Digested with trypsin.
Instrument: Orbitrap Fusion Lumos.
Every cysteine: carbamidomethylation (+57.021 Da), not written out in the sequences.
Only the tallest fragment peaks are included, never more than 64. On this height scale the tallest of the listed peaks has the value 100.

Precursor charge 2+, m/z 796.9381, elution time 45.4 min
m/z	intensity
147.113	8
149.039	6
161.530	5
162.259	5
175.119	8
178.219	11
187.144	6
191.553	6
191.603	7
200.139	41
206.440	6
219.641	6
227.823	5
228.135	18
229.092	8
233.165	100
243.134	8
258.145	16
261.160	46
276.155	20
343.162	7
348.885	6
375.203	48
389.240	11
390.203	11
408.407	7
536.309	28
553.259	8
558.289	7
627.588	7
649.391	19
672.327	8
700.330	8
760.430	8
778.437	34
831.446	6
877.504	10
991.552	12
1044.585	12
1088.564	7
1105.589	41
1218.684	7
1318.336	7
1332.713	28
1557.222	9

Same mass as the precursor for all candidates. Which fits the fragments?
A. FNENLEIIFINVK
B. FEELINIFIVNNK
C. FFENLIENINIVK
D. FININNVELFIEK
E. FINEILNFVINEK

Option D: FININNVELFIEK.

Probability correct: 0.99
Labelled peaks: 147.11: y1; 200.14: IN-CO internal; 228.14: IN internal; 229.09: NN internal; 233.17: a2; 243.13: EL internal; 258.15: y2-H2O; 261.16: b2; 276.16: y2; 343.16: NVE internal; 375.20: b3; 389.24: y3; 390.20: ELF internal; 536.31: y4; 649.39: y5; 760.43: y6-H2O; 778.44: y6; 877.50: y7; 991.55: y8; 1088.56: y9-NH3; 1105.59: y9; 1218.68: y10; 1332.71: y11